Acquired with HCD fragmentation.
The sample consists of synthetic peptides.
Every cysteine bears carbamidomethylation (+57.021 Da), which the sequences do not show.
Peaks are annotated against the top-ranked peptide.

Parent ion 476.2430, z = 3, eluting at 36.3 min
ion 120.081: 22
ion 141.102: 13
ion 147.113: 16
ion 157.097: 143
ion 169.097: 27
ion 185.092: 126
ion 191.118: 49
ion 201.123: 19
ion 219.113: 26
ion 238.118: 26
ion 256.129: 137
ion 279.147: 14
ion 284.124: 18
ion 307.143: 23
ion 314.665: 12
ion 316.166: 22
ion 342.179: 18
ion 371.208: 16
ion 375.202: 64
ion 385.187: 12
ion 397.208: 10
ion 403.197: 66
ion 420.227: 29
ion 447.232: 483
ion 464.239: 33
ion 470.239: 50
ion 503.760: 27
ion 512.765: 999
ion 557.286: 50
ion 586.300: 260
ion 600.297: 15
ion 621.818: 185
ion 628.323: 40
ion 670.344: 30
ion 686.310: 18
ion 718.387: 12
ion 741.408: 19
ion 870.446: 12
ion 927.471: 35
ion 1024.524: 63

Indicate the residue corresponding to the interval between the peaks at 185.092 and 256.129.
Taking the difference yields 71.037, in agreement with alanine (A), residue mass 71.037.

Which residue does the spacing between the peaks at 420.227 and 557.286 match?
Observed difference: 137.059. Matching residue: histidine (H). Residue mass: 137.059.

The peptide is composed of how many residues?
Residue count: 13.

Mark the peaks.
y1 +K	147.113
y2 +C	307.143
y3 +L	420.227
y4 +H	557.286
y4^2	279.147
y5 +A	628.323
y5^2	314.665
y6 +L	741.408
y6^2	371.208
y8 +GE	927.471
y8^2	464.239
y9 +P	1024.524
y9^2	512.765
y10^2 +F	586.300
y11^2 +A	621.818
y12^2 +P	670.344
y12^3	447.232
b2 +SP	185.092
b3 +A	256.129
b4 +F	403.197
b7 +PGE	686.310
y9-18^2	503.760
b3-18	238.118
b4-18	385.187
a2	157.097
a4	375.202
prec-18^3	470.239
internal-PA-28	141.102
internal-PA	169.097
internal-AF-28	191.118
internal-AF	219.113
internal-PGE	284.124
internal-PAF	316.166
internal-PGEL	397.208
imm(F)	120.081

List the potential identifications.
SPAFPGELAHLCK
ID confidence: secure, 99%